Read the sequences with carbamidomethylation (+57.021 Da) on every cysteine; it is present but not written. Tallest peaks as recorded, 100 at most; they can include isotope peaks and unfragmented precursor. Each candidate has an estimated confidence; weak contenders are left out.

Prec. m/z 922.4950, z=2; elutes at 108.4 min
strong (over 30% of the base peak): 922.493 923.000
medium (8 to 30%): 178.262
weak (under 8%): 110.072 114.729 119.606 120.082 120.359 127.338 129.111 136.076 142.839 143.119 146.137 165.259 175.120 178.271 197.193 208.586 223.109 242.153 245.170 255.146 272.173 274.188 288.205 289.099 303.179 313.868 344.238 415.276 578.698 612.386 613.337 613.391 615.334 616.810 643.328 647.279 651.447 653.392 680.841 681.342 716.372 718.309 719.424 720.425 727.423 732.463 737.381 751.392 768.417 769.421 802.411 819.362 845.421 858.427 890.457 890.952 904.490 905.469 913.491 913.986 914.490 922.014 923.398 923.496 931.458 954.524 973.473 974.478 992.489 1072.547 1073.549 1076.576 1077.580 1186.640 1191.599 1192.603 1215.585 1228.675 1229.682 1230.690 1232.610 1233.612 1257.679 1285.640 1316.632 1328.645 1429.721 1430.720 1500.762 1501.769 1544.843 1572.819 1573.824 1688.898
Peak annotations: [(175.120, "y1 +R"), (272.173, "y2 +P"), (612.386, "y5 +QLV"), (1076.576, "y9"), (1191.599, "y10 +D"), (653.392, "b5"), (768.417, "b6 +D"), (954.524, "b8 +SV"), (1232.610, "b10 +YD"), (616.810, "b10^2"), (680.841, "b11^2 +Q"), (737.381, "b12^2 +L"), (1572.819, "b13 +V"), (255.146, "y2-17"), (751.392, "b6-17"), (1215.585, "b10-17"), (913.491, "parent-18^2"), (913.986, "parent-17^2"), (922.493, "parent^2"), (242.153, "int. QL"), (110.072, "immonium H"), (120.082, "immonium F"), (136.076, "immonium Y"), (613.391, "y5 M+1"), (681.342, "b11^2 M+1"), (769.421, "b6 M+1"), (914.490, "parent-17^2 M+1"), (923.000, "parent^2 M+1"), (923.496, "parent^2 M+2"), (1077.580, "y9 M+1"), (1192.603, "y10 M+1"), (1233.612, "b10 M+1"), (1573.824, "b13 M+1")]
Top candidate: RLFVHDSVYDQLVPR [confident]
Modifications: none | Monoisotopic mass: 1842.9741 Da | Share of listed intensity explained: 75% | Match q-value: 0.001 | Organism: Rhizobium etli

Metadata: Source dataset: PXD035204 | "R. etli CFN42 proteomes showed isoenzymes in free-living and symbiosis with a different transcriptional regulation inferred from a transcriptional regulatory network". The sample is from Rhizobium etli CFN 42. Experimental condition: strain: CFN42; material: bacteroids from root nodules; setting: symbiosis with Phaseolus vulgaris; time: 18 days post-inoculation. Peptides were generated by digestion with trypsin. The instrument in this experiment was LTQ; ions were fragmented by HCD.